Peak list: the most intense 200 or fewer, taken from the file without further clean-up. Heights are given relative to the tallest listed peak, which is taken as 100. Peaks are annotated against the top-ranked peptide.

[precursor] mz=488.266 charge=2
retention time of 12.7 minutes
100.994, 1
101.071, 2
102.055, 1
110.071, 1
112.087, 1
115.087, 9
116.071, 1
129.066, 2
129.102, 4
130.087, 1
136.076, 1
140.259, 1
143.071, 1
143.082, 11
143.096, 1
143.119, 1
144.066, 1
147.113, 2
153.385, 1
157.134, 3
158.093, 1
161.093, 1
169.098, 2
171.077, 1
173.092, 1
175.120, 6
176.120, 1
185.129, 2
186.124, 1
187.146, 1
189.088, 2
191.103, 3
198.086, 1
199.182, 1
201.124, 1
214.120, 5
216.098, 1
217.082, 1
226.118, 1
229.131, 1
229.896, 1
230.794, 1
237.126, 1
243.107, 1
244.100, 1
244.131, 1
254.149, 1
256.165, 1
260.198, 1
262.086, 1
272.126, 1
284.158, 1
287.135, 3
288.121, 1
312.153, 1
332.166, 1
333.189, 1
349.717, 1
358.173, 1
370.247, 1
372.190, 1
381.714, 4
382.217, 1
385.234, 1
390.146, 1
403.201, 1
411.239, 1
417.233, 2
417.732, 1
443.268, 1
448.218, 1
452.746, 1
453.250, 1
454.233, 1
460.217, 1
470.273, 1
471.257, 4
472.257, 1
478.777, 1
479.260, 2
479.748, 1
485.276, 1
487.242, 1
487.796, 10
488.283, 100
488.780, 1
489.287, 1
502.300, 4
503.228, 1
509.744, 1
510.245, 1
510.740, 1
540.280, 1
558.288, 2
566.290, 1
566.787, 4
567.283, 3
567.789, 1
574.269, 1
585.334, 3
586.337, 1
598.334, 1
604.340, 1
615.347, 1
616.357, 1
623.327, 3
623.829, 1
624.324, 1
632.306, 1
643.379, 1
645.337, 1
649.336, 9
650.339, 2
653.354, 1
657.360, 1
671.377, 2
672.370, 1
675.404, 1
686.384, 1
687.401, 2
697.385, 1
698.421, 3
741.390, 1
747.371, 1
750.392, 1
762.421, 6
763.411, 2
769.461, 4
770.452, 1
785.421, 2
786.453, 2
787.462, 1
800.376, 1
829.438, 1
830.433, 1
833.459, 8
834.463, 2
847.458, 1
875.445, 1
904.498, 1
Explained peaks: 147.113 y1 +K, 260.198 y2 +L, 502.300 y4 +NQ, 649.336 y5 +M[+15.9949], 762.421 y6 +L, 381.714 y6 2+, 833.459 y7 +A, 417.233 y7 2+, 904.498 y8 +A, 143.082 b2 +AA, 214.120 b3 +A, 129.102 y1-H2O, 130.087 y1-NH3, 370.247 y3-H2O, 485.276 y4-NH3, 585.334 y5-CH4SO, 632.306 y5-NH3, 698.421 y6-CH4SO, 349.717 y6-CH4SO 2+, 769.461 y7-CH4SO, 385.234 y7-CH4SO 2+, 115.087 a2, 186.124 a3, 479.260 precursor-H2O 2+, 256.165 int(AAL), 332.166 int(ALM[+15.9949]), 390.146 int(M[+15.9949]NQ), 403.201 int(AALM[+15.9949]), 503.228 int(LM[+15.9949]NQ), 101.071 immonium Q, 382.217 y6 2+ iso1, 417.732 y7 2+ iso1, 586.337 y5-CH4SO iso1, 650.339 y5 iso1, 834.463 y7 iso1
Suggested sequence: AAALM[+15.9949]NQLK
Assignment confidence: highly likely, 90%
Formula: C41H74N12O13S
Intensity explained: 30%
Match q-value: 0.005
Precursor neutral mass: 974.517 Da

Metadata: Derived from Desulfofundulus sp. TPOSR. Recorded for this sample: strain: TPOSR (DSM 110707); genome: GCF_011393055.1; material: cells; treatment: lactate (20 mM) as electron donor; time: mid-exponential phase. The peptides result from digestion with trypsin. Spectra from Orbitrap Exploris 480, fragmentation method HCD.